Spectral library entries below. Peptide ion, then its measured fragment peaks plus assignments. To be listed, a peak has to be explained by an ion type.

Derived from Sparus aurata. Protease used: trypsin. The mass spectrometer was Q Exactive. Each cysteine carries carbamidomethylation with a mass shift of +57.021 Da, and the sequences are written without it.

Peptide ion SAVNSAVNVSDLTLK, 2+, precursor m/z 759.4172
    129.102:1000 "y1-H2O"
    159.077:305 "b2"
    258.144:254 "b3"
    260.197:230 "y2"
    676.390:216 "y6"
    889.497:596 "y8"
    988.562:561 "y9"
    1059.608:332 "y10"
    1146.627:207 "y11"
    1260.680:337 "y12"
Match confidence: fairly confident

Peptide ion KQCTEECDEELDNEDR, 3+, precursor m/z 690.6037
    175.119:721 "y1"
    290.145:373 "y2"
    533.231:772 "y4"
    648.255:956 "y5"
    761.341:1000 "y6"
    776.321:311 "b6"
    890.383:696 "y7"
    1002.403:205 "y8-NH3"
    1051.381:287 "b8"
Match confidence: confident

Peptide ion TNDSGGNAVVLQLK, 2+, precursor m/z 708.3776
    101.071:340 "imm Q"
    129.102:1000 "y1-H2O"
    130.086:451 "y1-NH3"
    147.112:793 "y1"
    198.085:170 "b2-H2O"
    199.070:241 "b2-NH3"
    216.097:872 "b2"
    260.195:533 "y2"
    314.096:311 "b3-NH3"
    331.123:549 "b3"
    341.215:245 "internal VLQ"
    370.243:184 "y3-H2O"
    371.225:190 "y3-NH3"
    388.252:403 "y3"
    501.337:702 "y4"
    600.404:635 "y5"
    699.471:422 "y6"
    770.506:256 "y7"
    884.552:205 "y8"
    941.572:268 "y9"
    998.593:457 "y10"
    1200.651:477 "y12"
Match confidence: confident